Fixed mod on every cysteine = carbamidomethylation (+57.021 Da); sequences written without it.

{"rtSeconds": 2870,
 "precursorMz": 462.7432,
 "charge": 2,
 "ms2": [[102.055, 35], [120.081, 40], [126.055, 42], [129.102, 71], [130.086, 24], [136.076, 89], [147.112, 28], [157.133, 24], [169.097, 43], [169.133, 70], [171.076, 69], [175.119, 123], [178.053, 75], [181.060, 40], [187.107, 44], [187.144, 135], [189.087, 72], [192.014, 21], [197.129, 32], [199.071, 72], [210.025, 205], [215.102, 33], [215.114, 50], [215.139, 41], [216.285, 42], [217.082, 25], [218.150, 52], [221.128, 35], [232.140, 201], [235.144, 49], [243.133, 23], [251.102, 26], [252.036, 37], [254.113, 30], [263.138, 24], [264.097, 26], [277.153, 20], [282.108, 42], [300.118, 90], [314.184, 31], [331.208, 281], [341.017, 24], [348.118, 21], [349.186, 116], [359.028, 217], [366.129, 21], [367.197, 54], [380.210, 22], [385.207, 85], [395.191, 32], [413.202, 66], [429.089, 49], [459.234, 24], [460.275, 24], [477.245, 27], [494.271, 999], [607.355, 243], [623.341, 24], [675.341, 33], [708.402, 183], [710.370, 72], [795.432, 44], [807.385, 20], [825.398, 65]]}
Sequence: ESTIYVGR
Confidence: confident
PTMs: none | Formula: C40H65N11O14 | Bonds covered: 7 of 7 | Measured neutral mass: 923.472 Da
Annotation:
mz,ion
175.119,y1 +R
232.140,y2 +G
331.208,y3 +V
494.271,y4 +Y
607.355,y5 +I
708.402,y6 +T
795.432,y7 +S
217.082,b2 +ES
215.114,y2-NH3
314.184,y3-NH3
477.245,y4-NH3
199.071,b2-H2O
300.118,b3-H2O
413.202,b4-H2O
102.055,a1
189.087,a2
187.144,int. TI-CO
197.129,int. TI-H2O
215.139,int. TI
235.144,int. YV-CO
263.138,int. YV
277.153,int. IY
136.076,imm Y

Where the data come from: Sample details: organism: microbial mat metagenome (Epsilon- and Gammaproteobacteria); material: filamentous microbial biofilm; setting: shallow-water marine gas vent, about 3 m depth; extract: total protein, Laemmli buffer and urea, in-gel trypsin digest; method: label-free nanoLC-MS/MS, C18, Q Exactive HF, data-dependent acquisition. Proteins were digested with trypsin.